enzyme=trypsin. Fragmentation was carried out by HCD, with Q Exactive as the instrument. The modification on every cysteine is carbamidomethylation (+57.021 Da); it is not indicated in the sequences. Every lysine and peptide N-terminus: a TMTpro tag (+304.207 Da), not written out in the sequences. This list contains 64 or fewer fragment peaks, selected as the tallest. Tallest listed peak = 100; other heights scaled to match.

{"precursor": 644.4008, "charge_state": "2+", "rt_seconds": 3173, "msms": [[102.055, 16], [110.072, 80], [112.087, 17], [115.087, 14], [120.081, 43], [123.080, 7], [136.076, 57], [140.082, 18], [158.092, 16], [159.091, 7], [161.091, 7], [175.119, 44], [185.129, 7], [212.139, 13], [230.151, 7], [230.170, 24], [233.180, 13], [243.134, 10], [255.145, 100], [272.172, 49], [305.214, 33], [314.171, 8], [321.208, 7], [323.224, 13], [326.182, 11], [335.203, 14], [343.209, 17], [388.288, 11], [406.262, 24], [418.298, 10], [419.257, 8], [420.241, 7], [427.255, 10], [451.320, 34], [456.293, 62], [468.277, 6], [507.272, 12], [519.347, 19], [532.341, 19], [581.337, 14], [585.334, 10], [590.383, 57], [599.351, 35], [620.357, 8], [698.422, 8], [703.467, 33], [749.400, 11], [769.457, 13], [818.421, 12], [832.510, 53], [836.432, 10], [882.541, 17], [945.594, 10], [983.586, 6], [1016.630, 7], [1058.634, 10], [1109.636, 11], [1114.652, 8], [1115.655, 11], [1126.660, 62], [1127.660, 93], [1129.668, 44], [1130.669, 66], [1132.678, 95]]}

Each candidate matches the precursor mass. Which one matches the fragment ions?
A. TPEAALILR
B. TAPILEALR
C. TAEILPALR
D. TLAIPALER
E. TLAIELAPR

TLAIELAPR, option E. b and y ions matched: 3 for A, 3 for B, 5 for C, 9 for D and 15 for E.

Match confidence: almost certain, 99%
What each peak is: 175.119 y1, 272.172 y2, 343.209 y3, 456.293 y4, 585.334 y5, 698.422 y6, 769.457 y7, 882.541 y8, 406.262 b1, 519.347 b2, 590.383 b3, 703.467 b4, 832.510 b5, 945.594 b6, 1016.630 b7, 158.092 y1-NH3, 255.145 y2-NH3, 326.182 y3-NH3, 314.171 internal AIE, 427.255 internal LAIE, 102.055 imm. E, 112.087 imm. R-NH3, 305.214 intact tag